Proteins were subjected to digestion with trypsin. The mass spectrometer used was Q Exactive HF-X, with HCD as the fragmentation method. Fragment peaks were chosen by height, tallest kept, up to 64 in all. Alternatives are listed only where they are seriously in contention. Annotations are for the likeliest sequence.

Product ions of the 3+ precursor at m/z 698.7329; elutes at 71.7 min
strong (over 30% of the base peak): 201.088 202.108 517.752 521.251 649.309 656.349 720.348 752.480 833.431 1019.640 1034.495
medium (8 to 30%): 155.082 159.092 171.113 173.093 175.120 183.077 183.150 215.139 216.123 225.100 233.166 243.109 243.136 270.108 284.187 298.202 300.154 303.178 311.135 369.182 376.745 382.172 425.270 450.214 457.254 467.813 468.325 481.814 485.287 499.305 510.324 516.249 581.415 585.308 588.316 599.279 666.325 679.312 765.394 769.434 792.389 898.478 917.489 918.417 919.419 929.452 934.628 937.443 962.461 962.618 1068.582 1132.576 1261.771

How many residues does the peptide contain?
20 residues in total.

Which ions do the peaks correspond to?
y1: 175.12
y2: 303.18
y3: 450.21
y4: 521.25
y5: 649.31
y6: 720.35
y7: 833.43
y10: 1132.58
b5: 581.42
b8: 752.48
b8++: 376.75
b9++: 425.27
b10: 962.62
b10++: 481.81
b11: 1019.64
b11++: 510.32
b13: 1261.77
y4-CH4SO: 457.25
y5-CH4SO: 585.31
y6-CH4SO: 656.35
y7-CH4SO: 769.43
y8-CH4SO: 898.48
y10-CH4SO: 1068.58
a10: 934.63
GP internal: 155.08
IG internal: 171.11
LE-CO internal: 215.14
LE internal: 243.14
GLE internal: 300.15

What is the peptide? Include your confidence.
RLVVIGGGPIGLELAQAM(ox)QR
Match probability: 0.99
Competing matches: none in contention

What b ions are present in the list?
b5, b8, b9, b10, b11 and b13.